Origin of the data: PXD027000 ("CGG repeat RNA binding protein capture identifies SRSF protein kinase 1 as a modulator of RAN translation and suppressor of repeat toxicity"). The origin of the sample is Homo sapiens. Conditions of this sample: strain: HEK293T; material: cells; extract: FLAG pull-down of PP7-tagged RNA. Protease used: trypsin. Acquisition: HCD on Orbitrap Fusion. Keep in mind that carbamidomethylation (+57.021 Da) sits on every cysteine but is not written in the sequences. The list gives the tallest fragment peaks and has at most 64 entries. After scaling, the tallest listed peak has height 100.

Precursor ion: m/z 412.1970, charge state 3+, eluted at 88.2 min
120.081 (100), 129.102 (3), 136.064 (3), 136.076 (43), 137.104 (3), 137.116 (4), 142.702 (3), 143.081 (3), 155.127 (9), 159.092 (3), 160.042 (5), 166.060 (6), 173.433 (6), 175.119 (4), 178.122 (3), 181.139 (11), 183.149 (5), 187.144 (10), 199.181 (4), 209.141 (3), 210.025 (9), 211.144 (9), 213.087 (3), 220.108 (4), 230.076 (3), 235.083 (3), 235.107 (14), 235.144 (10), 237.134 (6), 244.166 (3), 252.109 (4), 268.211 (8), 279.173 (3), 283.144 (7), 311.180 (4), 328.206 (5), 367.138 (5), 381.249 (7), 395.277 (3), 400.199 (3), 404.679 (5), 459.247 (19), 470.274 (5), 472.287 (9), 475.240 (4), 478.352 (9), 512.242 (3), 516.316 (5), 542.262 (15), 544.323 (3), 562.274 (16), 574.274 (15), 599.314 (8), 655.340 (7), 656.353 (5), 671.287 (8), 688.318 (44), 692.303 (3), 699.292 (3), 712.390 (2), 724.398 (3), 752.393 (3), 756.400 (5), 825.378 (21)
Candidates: {"FYVHNDMFR(+6.02)": "99%"}
Modified residues: a heavy SILAC label on R9; Precursor mass error: -0.4 ppm; Share of listed intensity explained: 54%; Bond coverage: 6 of 8; Source protein: Ras GTPase-activating protein-binding protein 2 (G3BP2, Q9UN86); Protein's organism: Homo sapiens; Neutral mass: 1233.569 Da; Residues whose order the peaks leave open: F1-V3
What each peak is:
120.081 100 immonium F
129.102 3 unassigned
136.064 3 unassigned
136.076 43 immonium Y
137.104 3 unassigned
137.116 4 unassigned
142.702 3 unassigned
143.081 3 unassigned
155.127 9 unassigned
159.092 3 unassigned
160.042 5 unassigned
166.060 6 unassigned
173.433 6 unassigned
175.119 4 unassigned
178.122 3 unassigned
181.139 11 y1
183.149 5 unassigned
187.144 10 unassigned
199.181 4 unassigned
209.141 3 internal-VH-CO
210.025 9 unassigned
211.144 9 unassigned
213.087 3 unassigned
220.108 4 unassigned
230.076 3 internal-ND
235.083 3 unassigned
235.107 14 unassigned
235.144 10 unassigned
237.134 6 internal-VH
244.166 3 unassigned
252.109 4 internal-HN
268.211 8 unassigned
279.173 3 unassigned
283.144 7 a2
311.180 4 y2-NH3
328.206 5 y2
367.138 5 internal-HND
381.249 7 unassigned
395.277 3 unassigned
400.199 3 internal-YVH
404.679 5 y6-NH3++
459.247 19 y3
470.274 5 unassigned
472.287 9 unassigned
475.240 4 unassigned
478.352 9 unassigned
512.242 3 unassigned
516.316 5 unassigned
542.262 15 unassigned
544.323 3 unassigned
562.274 16 unassigned
574.274 15 y4
599.314 8 unassigned
655.340 7 unassigned
656.353 5 unassigned
671.287 8 y5-NH3
688.318 44 y5
692.303 3 unassigned
699.292 3 unassigned
712.390 2 unassigned
724.398 3 unassigned
752.393 3 unassigned
756.400 5 unassigned
825.378 21 y6